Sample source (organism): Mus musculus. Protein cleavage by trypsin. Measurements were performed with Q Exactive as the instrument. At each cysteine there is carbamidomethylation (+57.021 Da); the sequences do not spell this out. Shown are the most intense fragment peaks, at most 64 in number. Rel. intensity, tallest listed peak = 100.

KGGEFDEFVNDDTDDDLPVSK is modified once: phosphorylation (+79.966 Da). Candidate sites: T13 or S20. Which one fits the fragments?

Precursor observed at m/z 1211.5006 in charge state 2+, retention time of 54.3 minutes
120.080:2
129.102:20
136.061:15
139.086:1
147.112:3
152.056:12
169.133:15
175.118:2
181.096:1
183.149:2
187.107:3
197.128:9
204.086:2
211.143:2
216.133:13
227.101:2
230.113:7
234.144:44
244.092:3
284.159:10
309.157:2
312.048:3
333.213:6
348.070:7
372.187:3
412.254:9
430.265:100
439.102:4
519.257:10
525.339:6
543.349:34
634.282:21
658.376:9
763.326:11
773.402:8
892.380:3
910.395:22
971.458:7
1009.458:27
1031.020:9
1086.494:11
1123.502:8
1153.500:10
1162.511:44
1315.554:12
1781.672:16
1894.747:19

Result: site T13, KGGEFDEFVNDDT[Phospho]DDDLPVSK. y2 at 234.144, y4 at 430.265 and y5 at 543.349 will fit T13 but will not fit S20.

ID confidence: secure
Annotated peaks:
y1 +K	147.11
y2 +S	234.14
y3 +V	333.21
y4 +P	430.27
y5 +L	543.35
y6 +D	658.38
y7 +D	773.40
b4	372.19
b5 +F	519.26
b6 +D	634.28
b7 +E	763.33
b8 +F	910.40
b9 +V	1009.46
b10 +N	1123.50
y1-H2O	129.10
y2-H2O	216.13
y4-H2O	412.25
y5-H2O	525.34
y9-H3PO4	971.46
y10-H3PO4	1086.49
y12-H3PO4	1315.55
b8-H2O	892.38
b16-H3PO4	1781.67
b17-H3PO4	1894.75
parent-H3PO4^2	1162.51
int(PV-CO)	169.13
int(LP-CO)	183.15
int(VS)	187.11
int(PV)	197.13
int(LP)	211.14
int(GGE)	244.09
int(PVS)	284.16
imm F	120.08